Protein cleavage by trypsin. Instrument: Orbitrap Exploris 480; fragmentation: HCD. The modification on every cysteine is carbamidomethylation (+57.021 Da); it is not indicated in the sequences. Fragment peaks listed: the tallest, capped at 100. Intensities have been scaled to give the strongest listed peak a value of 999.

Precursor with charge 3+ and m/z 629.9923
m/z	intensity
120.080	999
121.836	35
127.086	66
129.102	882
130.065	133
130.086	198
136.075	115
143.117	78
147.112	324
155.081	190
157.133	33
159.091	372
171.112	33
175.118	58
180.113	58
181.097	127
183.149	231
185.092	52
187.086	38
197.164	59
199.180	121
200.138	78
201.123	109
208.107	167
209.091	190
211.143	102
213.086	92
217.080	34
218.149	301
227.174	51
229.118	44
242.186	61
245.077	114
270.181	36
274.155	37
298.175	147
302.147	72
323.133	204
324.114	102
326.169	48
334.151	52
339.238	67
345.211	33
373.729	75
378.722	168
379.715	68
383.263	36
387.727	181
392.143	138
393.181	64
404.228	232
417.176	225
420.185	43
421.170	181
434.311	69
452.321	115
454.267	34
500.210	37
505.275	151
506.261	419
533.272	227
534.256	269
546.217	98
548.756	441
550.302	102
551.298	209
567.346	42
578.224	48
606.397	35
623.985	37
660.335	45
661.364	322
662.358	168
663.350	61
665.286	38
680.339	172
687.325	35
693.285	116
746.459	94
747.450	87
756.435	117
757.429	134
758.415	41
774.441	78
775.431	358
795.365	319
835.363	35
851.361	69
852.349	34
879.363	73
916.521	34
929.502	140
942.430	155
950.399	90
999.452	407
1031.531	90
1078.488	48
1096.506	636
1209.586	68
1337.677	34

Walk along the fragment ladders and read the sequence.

In neutral form, the 3+ precursor at m/z 629.9923 has a mass of 1886.955 Da.

With water plus a proton (19.018) as the starting point, the y ladder from the C-terminus reads:
y1 147.112: +128.094 = K
y2 218.149: +71.037 = A
y3 404.228: +186.079 = W
y4 551.298: +147.070 = F
y5 680.339: +129.041 = E
y6 795.365: +115.026 = D
y7 942.430: +147.065 = F
y8 999.452: +57.022 = G
y9 1096.506: +97.054 = P
y10 1209.586: +113.080 = L/I
From the last y ion to the intact peptide (MH+): 678.38 = a gap, not read here

Partial sequence: [678.38 Da]LPGFDEFWAK. Leu and Ile weigh the same, so both are written L.

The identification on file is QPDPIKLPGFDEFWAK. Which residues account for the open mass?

678.38 = QPDPIK (calculated 678.370)
Whole peptide: calculated 1886.957 Da, measured 1886.955.

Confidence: 99%
Fragment annotation: 147.112: y1; 218.149: y2; 404.228: y3; 551.298: y4; 680.339: y5; 795.365: y6; 942.430: y7; 999.452: y8; 1096.506: y9; 548.756: y9 2+; 1209.586: y10; 1337.677: b12; 129.102: y1-H2O; 130.086: y1-NH3; 200.138: y2-H2O; 201.123: y2-NH3; 1078.488: y9-H2O; 208.107: b2-H2O; 209.091: b2-NH3; 323.133: b3-H2O; 324.114: b3-NH3; 420.185: b4-H2O; 421.170: b4-NH3; 533.272: b5-H2O; 534.256: b5-NH3; 661.364: b6-H2O; 774.441: b7-H2O; 775.431: b7-NH3; 387.727: b7-H2O 2+; 929.502: b9-NH3; 660.335: b12-H2O 2+; 623.985: prec-H2O 3+; 127.086: int PG-CO; 155.081: int PG; 183.149: int PI-CO; 185.092: int PD-CO; 211.143: int PI; 213.086: int PD; 217.080: int DE-CO; 242.186: int IK; 245.077: int DE; 302.147: int PGF; 326.169: int DPI; 334.151: int FW; 339.238: int PIK; 392.143: int FDE; 417.176: int PGFD; 452.321: int PIKL; 454.267: int DPIK; 546.217: int PGFDE; 578.224: int DEFW; 606.397: int PIKLPG; 693.285: int PGFDEF; 120.080: immonium F; 159.091: immonium W